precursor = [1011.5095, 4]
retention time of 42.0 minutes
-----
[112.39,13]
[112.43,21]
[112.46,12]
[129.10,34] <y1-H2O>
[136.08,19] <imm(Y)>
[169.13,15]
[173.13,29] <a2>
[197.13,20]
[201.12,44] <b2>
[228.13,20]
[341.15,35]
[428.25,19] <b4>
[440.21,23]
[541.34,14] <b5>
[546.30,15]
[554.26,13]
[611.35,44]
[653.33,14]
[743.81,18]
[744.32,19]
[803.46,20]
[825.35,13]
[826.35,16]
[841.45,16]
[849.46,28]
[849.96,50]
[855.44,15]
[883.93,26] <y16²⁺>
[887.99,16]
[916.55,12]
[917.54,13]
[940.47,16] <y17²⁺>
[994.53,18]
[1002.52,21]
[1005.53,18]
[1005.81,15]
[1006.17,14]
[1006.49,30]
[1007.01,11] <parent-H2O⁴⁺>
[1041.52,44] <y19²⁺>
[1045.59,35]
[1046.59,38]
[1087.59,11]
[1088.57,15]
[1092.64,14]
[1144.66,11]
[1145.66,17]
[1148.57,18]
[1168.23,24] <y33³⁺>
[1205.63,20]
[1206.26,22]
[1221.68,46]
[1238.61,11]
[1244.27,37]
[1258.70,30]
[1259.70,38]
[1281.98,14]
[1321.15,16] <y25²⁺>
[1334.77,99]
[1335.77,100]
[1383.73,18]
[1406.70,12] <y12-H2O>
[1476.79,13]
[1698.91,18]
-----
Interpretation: SLINIDYADVKAVMTNGGVAMIGVGEVDYDTKGDRVEK [60%]
Observed mass: 4042.009 Da
Likely co-fragmented peptide: PVAALIREEIEIPENVNVEINGSTVVVK (3+), giving 197.13 is b2, 803.46 is y8, 916.55 is y9, 1045.59 is y10, 1092.64 is b10, 1144.66 is y11, 1221.68 is b11, 1258.70 is y12, 1334.77 is b12

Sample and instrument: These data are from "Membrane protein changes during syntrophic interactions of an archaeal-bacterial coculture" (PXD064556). Organisms in this study: Nitratidesulfovibrio vulgaris str. Hildenborough and Methanococcus maripaludis S2. Sample details: treatment: monoculture; material: whole cells; medium: CCMA medium, anaerobic, 37 °C; time: stationary phase. Proteolysis: trypsin. Spectra from Orbitrap Exploris 480, fragmentation method HCD.